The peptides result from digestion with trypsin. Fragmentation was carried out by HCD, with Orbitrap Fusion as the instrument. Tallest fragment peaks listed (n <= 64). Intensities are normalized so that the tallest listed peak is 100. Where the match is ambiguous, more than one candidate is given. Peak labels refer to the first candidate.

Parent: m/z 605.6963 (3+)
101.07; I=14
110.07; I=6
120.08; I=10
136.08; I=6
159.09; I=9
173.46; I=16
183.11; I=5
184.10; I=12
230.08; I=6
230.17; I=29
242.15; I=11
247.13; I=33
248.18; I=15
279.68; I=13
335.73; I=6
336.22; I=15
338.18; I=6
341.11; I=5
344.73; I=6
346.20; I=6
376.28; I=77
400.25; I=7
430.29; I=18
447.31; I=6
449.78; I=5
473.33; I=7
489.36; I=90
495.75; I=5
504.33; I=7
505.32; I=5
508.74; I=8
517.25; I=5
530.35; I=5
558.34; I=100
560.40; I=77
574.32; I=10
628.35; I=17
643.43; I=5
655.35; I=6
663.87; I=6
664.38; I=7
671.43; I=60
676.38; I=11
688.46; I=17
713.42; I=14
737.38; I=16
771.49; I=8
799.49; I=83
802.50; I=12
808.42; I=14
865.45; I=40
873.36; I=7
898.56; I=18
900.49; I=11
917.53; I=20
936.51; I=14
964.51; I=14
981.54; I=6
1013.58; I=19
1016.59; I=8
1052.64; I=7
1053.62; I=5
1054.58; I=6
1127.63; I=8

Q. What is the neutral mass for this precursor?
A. The calculation (m/z − 1.00728) × 3 returns 1814.067 Da.

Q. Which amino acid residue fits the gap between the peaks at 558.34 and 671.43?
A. The residue matching the gap of 113.09 is leucine or isoleucine (L/I), residue mass 113.08.

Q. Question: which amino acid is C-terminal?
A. Lysine (K).

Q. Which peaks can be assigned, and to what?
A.
  101.07 Imm-Q
  230.08 internal DN
  230.17 intact tag
  242.15 internal LQ
  336.22 y4-NH3++
  344.73 y4++
  376.28 y1
  430.29 b2
  489.36 y2
  530.35 a3
  558.34 b3
  560.40 y3
  643.43 a4
  671.43 b4
  688.46 y4
  771.49 a5
  799.49 b5
  802.50 y5
  898.56 b6
  900.49 y6-NH3
  917.53 y6
  1013.58 b7
  1016.59 y7
  1127.63 b8

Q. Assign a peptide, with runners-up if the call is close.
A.
1) [+229.1629]-SLQLQVDNQALK[+229.1629] [99%]

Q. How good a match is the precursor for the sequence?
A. The calculated m/z equals 605.6962; accordingly, the error equals +0.2 ppm.

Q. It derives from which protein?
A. Cilia- and flagella-associated protein 157 (CFAP157, Q5JU67), residues 318 to 329.

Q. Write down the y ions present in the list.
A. y1, y2, y3, y4, y5, y6 and y7.